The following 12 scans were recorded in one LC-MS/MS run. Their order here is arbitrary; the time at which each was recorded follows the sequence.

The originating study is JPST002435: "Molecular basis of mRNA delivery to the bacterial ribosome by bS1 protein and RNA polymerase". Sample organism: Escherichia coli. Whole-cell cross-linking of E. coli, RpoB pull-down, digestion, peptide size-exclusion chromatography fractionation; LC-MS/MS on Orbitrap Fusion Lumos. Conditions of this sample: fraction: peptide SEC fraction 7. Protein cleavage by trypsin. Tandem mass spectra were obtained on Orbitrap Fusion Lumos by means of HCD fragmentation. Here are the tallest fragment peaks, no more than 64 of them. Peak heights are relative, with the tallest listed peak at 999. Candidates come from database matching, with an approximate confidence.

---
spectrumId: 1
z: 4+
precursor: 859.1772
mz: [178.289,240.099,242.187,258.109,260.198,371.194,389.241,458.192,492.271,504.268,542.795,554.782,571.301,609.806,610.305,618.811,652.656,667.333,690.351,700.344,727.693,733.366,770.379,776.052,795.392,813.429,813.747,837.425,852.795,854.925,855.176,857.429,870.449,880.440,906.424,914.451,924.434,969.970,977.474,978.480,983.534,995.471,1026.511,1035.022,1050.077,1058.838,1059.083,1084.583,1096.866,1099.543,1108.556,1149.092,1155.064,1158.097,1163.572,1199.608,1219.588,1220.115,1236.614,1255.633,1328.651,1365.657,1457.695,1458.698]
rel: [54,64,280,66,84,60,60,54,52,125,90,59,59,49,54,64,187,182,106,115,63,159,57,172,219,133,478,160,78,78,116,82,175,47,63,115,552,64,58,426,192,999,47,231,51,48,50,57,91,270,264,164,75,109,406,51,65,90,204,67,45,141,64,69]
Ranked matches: {"DRWLELGLTDEEKQNQLEQLAEQYDELK": 0.99}
Explained peaks:
260.198 → y2
389.241 → y3
504.268 → y4
667.333 → y5
795.392 → y6
924.434 → y7
995.471 → y8
1108.556 → y9
554.782 → y9^2
1236.614 → y10
618.811 → y10^2
1365.657 → y11
571.301 → b4
700.344 → b5
813.429 → b6
870.449 → b7
983.534 → b8
492.271 → b8^2
1084.583 → b9
542.795 → b9^2
1199.608 → b10
1328.651 → b11
1457.695 → b12
857.429 → b14^2
914.451 → b15^2
978.480 → b16^2
652.656 → b16^3
1035.022 → b17^2
690.351 → b17^3
1099.543 → b18^2
733.366 → b18^3
1163.572 → b19^2
776.052 → b19^3
1220.115 → b20^2
813.747 → b20^3
1255.633 → b21^2
837.425 → b21^3
880.440 → b22^3
977.474 → b24^3
1058.838 → b26^3
242.187 → y2-18
906.424 → y7-18
1219.588 → y10-17
609.806 → y10-18^2
969.970 → b16-17^2
1026.511 → b17-17^2
1155.064 → b19-17^2
854.925 → parent-17^4
240.099 → internal EQ-18
258.109 → internal EQ
371.194 → internal QLE
610.305 → y10-18^2 iso1
855.176 → parent-17^4 iso1
1458.698 → b12 iso1
tR = 77.1 min

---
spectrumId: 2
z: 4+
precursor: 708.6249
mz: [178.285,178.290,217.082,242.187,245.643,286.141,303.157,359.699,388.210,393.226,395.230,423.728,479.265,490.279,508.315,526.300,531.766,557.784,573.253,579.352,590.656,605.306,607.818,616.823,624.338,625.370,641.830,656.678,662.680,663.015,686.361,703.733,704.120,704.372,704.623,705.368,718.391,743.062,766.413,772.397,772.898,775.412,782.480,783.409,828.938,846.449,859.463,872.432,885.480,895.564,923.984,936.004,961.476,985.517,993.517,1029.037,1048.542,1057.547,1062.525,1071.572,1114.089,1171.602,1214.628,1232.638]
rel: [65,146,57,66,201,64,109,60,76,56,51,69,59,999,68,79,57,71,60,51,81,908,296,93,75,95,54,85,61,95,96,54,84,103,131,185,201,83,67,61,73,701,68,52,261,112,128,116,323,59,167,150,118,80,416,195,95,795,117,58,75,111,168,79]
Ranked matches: {"KSPNVVC[+57.0215]SLESVDKLITDAGIDPAFR": 0.99}
Explained peaks:
393.226 → y3
490.279 → y4
245.643 → y4^2
605.306 → y5
303.157 → y5^2
718.391 → y6
359.699 → y6^2
775.412 → y7
388.210 → y7^2
846.449 → y8
423.728 → y8^2
961.476 → y9
1062.525 → y10
531.766 → y10^2
766.413 → y14^2
859.463 → y16^2
923.984 → y17^2
526.300 → b5
625.370 → b6
872.432 → b8
985.517 → b9
557.784 → b10^2
772.397 → b14^2
828.938 → b15^2
885.480 → b16^2
590.656 → b16^3
936.004 → b17^2
624.338 → b17^3
993.517 → b18^2
662.680 → b18^3
1029.037 → b19^2
686.361 → b19^3
1057.547 → b20^2
705.368 → b20^3
1114.089 → b21^2
743.062 → b21^3
1171.602 → b22^2
641.830 → b12-18^2
1048.542 → b20-18^2
704.120 → parent-18^4
704.372 → parent-17^4
217.082 → internal ES
242.187 → internal KL
286.141 → internal GID
663.015 → b18^3 iso1
704.623 → parent-17^4 iso1
772.898 → b14^2 iso1
tR = 75.6 min

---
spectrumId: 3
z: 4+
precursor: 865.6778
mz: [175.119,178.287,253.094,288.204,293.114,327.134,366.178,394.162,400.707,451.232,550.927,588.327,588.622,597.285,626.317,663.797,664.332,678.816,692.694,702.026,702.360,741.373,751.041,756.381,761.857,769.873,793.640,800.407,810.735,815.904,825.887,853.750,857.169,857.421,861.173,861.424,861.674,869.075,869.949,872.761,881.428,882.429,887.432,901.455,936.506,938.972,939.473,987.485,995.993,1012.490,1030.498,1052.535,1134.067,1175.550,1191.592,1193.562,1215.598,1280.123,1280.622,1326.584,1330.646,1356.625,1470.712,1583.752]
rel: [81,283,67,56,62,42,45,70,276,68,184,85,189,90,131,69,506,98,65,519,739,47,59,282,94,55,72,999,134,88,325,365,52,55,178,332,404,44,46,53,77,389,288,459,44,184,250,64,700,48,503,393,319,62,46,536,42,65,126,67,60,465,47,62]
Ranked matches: {"DHLNTLGGEHHDPVQLLNIYYETPDNWLR": 0.99}
Explained peaks:
175.119 → y1
288.204 → y2
588.327 → y4
800.407 → y6
400.707 → y6^2
901.455 → y7
451.232 → y7^2
1030.498 → y8
1193.562 → y9
597.285 → y9^2
1356.625 → y10
678.816 → y10^2
1583.752 → y12
253.094 → b2
366.178 → b3
1326.584 → b12
663.797 → b12^2
761.857 → b14^2
825.887 → b15^2
550.927 → b15^3
882.429 → b16^2
588.622 → b16^3
938.972 → b17^2
626.317 → b17^3
995.993 → b18^2
664.332 → b18^3
1052.535 → b19^2
702.026 → b19^3
1134.067 → b20^2
756.381 → b20^3
1215.598 → b21^2
810.735 → b21^3
1280.123 → b22^2
853.750 → b22^3
1330.646 → b23^2
887.432 → b23^3
1012.490 → y8-18
1175.550 → y9-18
987.485 → b18-17^2
861.173 → parent-18^4
861.424 → parent-17^4
293.114 → internal YE
327.134 → internal YY
394.162 → internal YET
702.360 → b19^3 iso1
861.674 → parent-17^4 iso1
939.473 → b17^2 iso1
1280.622 → b22^2 iso1
tR = 71.0 min

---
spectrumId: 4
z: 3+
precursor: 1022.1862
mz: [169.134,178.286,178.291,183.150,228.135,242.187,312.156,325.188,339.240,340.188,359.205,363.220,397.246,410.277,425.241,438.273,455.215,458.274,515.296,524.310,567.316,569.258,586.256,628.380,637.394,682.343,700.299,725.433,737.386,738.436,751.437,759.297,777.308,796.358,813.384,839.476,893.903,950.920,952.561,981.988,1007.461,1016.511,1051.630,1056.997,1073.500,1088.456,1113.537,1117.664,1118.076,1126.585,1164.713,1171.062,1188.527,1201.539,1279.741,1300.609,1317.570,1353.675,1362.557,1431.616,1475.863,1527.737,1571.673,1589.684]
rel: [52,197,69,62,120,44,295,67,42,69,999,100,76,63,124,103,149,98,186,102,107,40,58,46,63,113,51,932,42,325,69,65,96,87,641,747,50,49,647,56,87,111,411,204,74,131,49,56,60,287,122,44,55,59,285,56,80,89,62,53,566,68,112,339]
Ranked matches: {"INPIEDMPYDENGTPVDIVLNPLGVPSR": 0.99}
Explained peaks:
359.205 → y3
458.274 → y4
515.296 → y5
628.380 → y6
725.433 → y7
363.220 → y7^2
839.476 → y8
952.561 → y9
1051.630 → y10
1164.713 → y11
1279.741 → y12
1475.863 → y14
738.436 → y14^2
1126.585 → y21^2
228.135 → b2
325.188 → b3
438.273 → b4
567.316 → b5
682.343 → b6
813.384 → b7
1073.500 → b9
1188.527 → b10
1317.570 → b11
1431.616 → b12
1589.684 → b14
1118.076 → y21-17^2
796.358 → b7-17
1571.673 → b14-18
410.277 → a4
1016.511 → parent-17^3
312.156 → internal PVD
340.188 → internal PIE
425.241 → internal PVDI
455.215 → internal PIED
524.310 → internal PVDIV
586.256 → internal PIEDM
637.394 → internal PVDIVL
tR = 96.2 min

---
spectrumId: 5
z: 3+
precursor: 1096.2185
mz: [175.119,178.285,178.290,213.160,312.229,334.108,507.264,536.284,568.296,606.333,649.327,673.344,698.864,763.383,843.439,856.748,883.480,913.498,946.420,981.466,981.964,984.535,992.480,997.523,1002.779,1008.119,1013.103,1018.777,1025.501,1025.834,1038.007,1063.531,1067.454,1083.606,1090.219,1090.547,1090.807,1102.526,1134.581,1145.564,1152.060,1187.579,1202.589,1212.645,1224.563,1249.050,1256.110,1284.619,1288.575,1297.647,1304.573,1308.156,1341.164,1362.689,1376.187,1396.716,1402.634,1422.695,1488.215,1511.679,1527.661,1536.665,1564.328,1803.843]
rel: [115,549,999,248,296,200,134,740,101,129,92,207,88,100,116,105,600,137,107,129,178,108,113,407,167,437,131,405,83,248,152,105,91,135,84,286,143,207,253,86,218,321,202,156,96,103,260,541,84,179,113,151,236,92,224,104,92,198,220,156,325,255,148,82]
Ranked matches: {"VLVMYLGHAVELGTYDEVYHNPLHPYTR": 0.99}
Explained peaks:
175.119 → y1
536.284 → y4
673.344 → y5
883.480 → y7
997.523 → y8
1134.581 → y9
1297.647 → y10
649.327 → y10^2
1396.716 → y11
698.864 → y11^2
763.383 → y12^2
1803.843 → y14
981.466 → y16^2
1038.007 → y17^2
1102.526 → y18^2
1152.060 → y19^2
1187.579 → y20^2
1256.110 → y21^2
1284.619 → y22^2
1341.164 → y23^2
1422.695 → y24^2
1488.215 → y25^2
992.480 → y25^3
1025.501 → y26^3
213.160 → b2
312.229 → b3
606.333 → b5
913.498 → b8
984.535 → b9
1083.606 → b10
1212.645 → b11
1145.564 → b20^2
1202.589 → b21^2
1376.187 → b24^2
1090.219 → parent-18^3
1090.547 → parent-17^3
507.264 → internal LVMY
981.964 → y16^2 iso1
1025.834 → y26^3 iso1
tR = 62.1 min

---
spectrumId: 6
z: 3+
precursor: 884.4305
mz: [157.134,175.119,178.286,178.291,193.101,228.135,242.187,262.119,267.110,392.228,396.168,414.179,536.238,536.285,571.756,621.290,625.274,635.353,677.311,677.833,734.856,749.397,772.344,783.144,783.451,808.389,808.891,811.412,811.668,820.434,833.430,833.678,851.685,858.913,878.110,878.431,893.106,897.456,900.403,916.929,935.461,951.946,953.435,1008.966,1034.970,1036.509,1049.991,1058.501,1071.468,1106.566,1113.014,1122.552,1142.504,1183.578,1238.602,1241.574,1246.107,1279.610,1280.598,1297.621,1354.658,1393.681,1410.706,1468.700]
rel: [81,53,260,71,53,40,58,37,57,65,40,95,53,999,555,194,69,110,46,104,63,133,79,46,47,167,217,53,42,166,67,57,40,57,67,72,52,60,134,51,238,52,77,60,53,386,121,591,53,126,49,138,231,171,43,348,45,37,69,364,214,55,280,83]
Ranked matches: {"HEFPNFQGNAVINFTDANVPYTR": 0.99}
Explained peaks:
175.119 → y1
536.285 → y4
635.353 → y5
749.397 → y6
820.434 → y7
935.461 → y8
1036.509 → y9
1183.578 → y10
1297.621 → y11
1410.706 → y12
267.110 → b2
414.179 → b3
625.274 → b5
772.344 → b6
900.403 → b7
1071.468 → b9
536.238 → b9^2
1142.504 → b10
571.756 → b10^2
1241.574 → b11
621.290 → b11^2
1354.658 → b12
677.833 → b12^2
1468.700 → b13
734.856 → b13^2
808.389 → b14^2
858.913 → b15^2
951.946 → b17^2
1008.966 → b18^2
1058.501 → b19^2
1279.610 → y11-18
1280.598 → y11-17
1393.681 → y12-17
396.168 → b3-18
1049.991 → b19-17^2
878.431 → parent-18^3
228.135 → internal IN
262.119 → internal NF
808.891 → b14^2 iso1
tR = 64.2 min

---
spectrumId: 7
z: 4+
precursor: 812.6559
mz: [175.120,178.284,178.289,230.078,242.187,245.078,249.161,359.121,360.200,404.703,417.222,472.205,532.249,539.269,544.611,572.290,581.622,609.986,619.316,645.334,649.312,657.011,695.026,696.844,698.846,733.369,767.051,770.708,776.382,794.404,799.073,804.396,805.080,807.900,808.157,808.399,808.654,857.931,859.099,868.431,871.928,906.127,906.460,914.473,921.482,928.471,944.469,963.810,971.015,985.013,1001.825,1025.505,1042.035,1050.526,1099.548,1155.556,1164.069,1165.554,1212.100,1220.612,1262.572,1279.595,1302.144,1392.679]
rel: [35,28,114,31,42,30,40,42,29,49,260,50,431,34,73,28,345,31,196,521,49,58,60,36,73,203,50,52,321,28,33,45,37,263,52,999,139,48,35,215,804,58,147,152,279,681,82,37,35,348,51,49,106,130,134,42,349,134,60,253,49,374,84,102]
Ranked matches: {"RFPLHEMRDDVAFQIINDELYLDGNAR": 0.99}
Explained peaks:
175.120 → y1
360.200 → y3
417.222 → y4
532.249 → y5
645.334 → y6
808.399 → y7
404.703 → y7^2
921.482 → y8
1050.526 → y9
1165.554 → y10
1279.595 → y11
1392.679 → y12
696.844 → y12^2
649.312 → b10^2
698.846 → b11^2
807.900 → b13^2
871.928 → b14^2
581.622 → b14^3
928.471 → b15^2
619.316 → b15^3
985.013 → b16^2
657.011 → b16^3
1042.035 → b17^2
695.026 → b17^3
1099.548 → b18^2
733.369 → b18^3
1164.069 → b19^2
776.382 → b19^3
1220.612 → b20^2
1302.144 → b21^2
868.431 → b21^3
906.127 → b22^3
944.469 → b23^3
1262.572 → y11-17
1155.556 → b19-17^2
1212.100 → b20-17^2
808.157 → parent-18^4
230.078 → internal ND
245.078 → internal DE
359.121 → internal NDE
472.205 → internal INDE
906.460 → b22^3 iso1
tR = 70.1 min

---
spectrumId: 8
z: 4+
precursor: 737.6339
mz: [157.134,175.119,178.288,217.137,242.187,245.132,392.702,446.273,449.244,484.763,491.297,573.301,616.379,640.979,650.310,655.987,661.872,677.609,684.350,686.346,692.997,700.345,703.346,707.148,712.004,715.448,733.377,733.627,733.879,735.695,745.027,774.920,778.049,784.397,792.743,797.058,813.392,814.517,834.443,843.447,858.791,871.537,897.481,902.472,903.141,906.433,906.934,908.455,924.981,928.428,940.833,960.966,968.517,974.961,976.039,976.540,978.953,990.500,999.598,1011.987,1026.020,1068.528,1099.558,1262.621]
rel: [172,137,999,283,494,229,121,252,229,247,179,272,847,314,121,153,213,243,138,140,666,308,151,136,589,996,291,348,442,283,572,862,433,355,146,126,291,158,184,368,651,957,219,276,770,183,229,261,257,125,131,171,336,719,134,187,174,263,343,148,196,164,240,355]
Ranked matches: {"SRDTLPGGLAMYHPEWHQGVVGILASR": 0.99}
Explained peaks:
175.119 → y1
446.273 → y4
616.379 → y6
715.448 → y7
814.517 → y8
871.537 → y9
999.598 → y10
661.872 → y12^2
774.920 → y14^2
843.447 → y15^2
924.981 → y16^2
990.500 → y17^2
1026.020 → y18^2
684.350 → y18^3
573.301 → b5
784.397 → b8
392.702 → b8^2
897.481 → b9
449.244 → b9^2
968.517 → b10
484.763 → b10^2
1099.558 → b11
1262.621 → b12
700.345 → b13^2
813.392 → b15^2
906.433 → b16^2
974.961 → b17^2
650.310 → b17^3
692.997 → b18^3
712.004 → b19^3
745.027 → b20^3
778.049 → b21^3
797.058 → b22^3
491.297 → y10-18^2
834.443 → y15-18^2
733.377 → parent-17^4
733.627 → parent-17^4 iso1
733.879 → parent-17^4 iso2
906.934 → b16^2 iso1
tR = 56.1 min

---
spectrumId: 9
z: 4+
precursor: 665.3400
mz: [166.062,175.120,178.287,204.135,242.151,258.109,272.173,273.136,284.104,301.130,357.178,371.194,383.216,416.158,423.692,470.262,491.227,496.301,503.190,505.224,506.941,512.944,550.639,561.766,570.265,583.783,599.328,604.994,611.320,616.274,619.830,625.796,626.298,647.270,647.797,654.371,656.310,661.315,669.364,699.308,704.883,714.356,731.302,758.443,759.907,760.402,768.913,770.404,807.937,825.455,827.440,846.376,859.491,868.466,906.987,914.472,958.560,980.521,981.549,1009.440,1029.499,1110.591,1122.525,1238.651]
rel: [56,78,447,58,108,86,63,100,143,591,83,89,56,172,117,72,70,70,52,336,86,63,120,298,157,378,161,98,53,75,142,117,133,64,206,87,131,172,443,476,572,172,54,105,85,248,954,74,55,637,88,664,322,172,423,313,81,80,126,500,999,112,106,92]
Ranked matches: {"RSGPGDEFYLQAVQELVDSALAHR": 0.99}
Explained peaks:
175.120 → y1
383.216 → y3
496.301 → y4
654.371 → y6
868.466 → y8
981.549 → y9
1110.591 → y10
1238.651 → y11
619.830 → y11^2
669.364 → y12^2
704.883 → y13^2
470.262 → y13^3
768.913 → y14^2
512.944 → y14^3
825.455 → y15^2
550.639 → y15^3
906.987 → y16^2
604.994 → y16^3
980.521 → y17^2
570.265 → b6
699.308 → b7
846.376 → b8
423.692 → b8^2
1009.440 → b9
505.224 → b9^2
1122.525 → b10
561.766 → b10^2
625.796 → b11^2
661.315 → b12^2
611.320 → y11-17^2
759.907 → y14-18^2
760.402 → y14-17^2
242.151 → internal LQ
258.109 → internal QE
357.178 → internal VQE
371.194 → internal QEL
626.298 → b11^2 iso1
tR = 88.6 min

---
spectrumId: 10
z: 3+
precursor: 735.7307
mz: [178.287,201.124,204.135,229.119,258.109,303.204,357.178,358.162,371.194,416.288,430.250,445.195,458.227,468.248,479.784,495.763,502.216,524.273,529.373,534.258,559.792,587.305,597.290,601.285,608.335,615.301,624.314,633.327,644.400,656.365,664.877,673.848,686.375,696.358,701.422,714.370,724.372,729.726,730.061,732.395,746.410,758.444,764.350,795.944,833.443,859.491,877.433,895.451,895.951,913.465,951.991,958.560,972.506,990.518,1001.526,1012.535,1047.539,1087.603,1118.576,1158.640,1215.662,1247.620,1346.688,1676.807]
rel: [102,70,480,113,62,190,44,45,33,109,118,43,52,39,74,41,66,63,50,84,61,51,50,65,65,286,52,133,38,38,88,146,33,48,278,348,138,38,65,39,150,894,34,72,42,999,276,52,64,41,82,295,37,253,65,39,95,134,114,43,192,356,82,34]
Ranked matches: {"LDESGIVYIGAEVTGGDILVGK": 0.99}
Explained peaks:
204.135 → y2
303.204 → y3
416.288 → y4
529.373 → y5
644.400 → y6
701.422 → y7
758.444 → y8
859.491 → y9
430.250 → y9^2
958.560 → y10
479.784 → y10^2
1087.603 → y11
1158.640 → y12
1215.662 → y13
608.335 → y13^2
664.877 → y14^2
746.410 → y15^2
795.944 → y16^2
229.119 → b2
358.162 → b3
445.195 → b4
502.216 → b5
615.301 → b6
714.370 → b7
877.433 → b8
990.518 → b9
1047.539 → b10
1118.576 → b11
1247.620 → b12
1346.688 → b13
1676.807 → b17
656.365 → y14-17^2
597.290 → b6-18
696.358 → b7-18
972.506 → b9-18
201.124 → a2
587.305 → a6
686.375 → a7
729.726 → parent-18^3
730.061 → parent-17^3
258.109 → internal GAE
357.178 → internal GAEV
371.194 → internal IGAE
tR = 102.9 min

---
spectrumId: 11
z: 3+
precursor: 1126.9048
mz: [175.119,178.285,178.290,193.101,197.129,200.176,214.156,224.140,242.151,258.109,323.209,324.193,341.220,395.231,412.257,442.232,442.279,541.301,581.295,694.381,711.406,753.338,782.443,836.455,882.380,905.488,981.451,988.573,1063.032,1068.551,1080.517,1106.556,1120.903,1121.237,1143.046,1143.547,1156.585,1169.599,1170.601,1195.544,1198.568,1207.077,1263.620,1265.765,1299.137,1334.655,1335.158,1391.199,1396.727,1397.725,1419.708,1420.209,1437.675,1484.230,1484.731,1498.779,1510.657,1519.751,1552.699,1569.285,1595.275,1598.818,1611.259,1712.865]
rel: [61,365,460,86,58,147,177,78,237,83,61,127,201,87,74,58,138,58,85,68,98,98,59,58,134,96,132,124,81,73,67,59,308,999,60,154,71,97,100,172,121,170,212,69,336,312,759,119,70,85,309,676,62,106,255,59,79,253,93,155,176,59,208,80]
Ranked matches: {"QLVAEGIAAIQC[+57.0215]GAFHNTTGGLTYFNTTPLGR": 0.99}
Explained peaks:
175.119 → y1
442.279 → y4
905.488 → y8
1068.551 → y9
1169.599 → y10
1396.727 → y13
1598.818 → y15
1712.865 → y16
1063.032 → y20^2
1143.046 → y21^2
1207.077 → y22^2
1263.620 → y23^2
1299.137 → y24^2
1334.655 → y25^2
1391.199 → y26^2
1419.708 → y27^2
1484.230 → y28^2
1519.751 → y29^2
1569.285 → y30^2
242.151 → b2
341.220 → b3
412.257 → b4
541.301 → b5
711.406 → b7
782.443 → b8
1198.568 → y22-17^2
224.140 → b2-18
323.209 → b3-18
324.193 → b3-17
395.231 → b4-17
581.295 → b6-17
694.381 → b7-17
836.455 → b9-17
214.156 → a2
1120.903 → parent-18^3
1121.237 → parent-17^3
258.109 → internal AEG
1143.547 → y21^2 iso1
1170.601 → y10 iso1
1335.158 → y25^2 iso1
1397.725 → y13 iso1
1420.209 → y27^2 iso1
1484.731 → y28^2 iso1
tR = 75.9 min

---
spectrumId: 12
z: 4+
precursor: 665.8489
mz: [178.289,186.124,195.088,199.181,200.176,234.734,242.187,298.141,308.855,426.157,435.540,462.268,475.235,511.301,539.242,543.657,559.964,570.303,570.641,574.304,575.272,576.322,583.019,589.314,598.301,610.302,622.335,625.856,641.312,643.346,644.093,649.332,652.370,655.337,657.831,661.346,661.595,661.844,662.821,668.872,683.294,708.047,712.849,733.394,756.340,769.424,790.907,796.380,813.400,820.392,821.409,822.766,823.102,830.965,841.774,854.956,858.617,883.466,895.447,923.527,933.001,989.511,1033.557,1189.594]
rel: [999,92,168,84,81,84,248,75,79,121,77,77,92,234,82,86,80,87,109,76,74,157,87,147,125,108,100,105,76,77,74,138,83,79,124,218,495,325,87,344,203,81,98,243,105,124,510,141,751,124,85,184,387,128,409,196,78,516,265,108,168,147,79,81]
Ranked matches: {"HGC[+57.0215]ALGSIVGKDESVEVPSVGGRPPR": 0.99}
Explained peaks:
511.301 → y10^2
668.872 → y13^2
733.394 → y14^2
790.907 → y15^2
854.956 → y16^2
570.303 → y16^3
883.466 → y17^2
589.314 → y17^3
933.001 → y18^2
622.335 → y18^3
708.047 → y21^3
769.424 → y23^3
822.766 → y24^3
841.774 → y25^3
195.088 → b2
426.157 → b4
539.242 → b5
683.294 → b7
796.380 → b8
895.447 → b9
598.301 → b12^2
662.821 → b13^2
820.392 → b16^2
661.346 → parent-18^4
661.595 → parent-17^4
186.124 → internal GK
570.641 → y16^3 iso1
661.844 → parent-17^4 iso1
823.102 → y24^3 iso1
tR = 33.0 min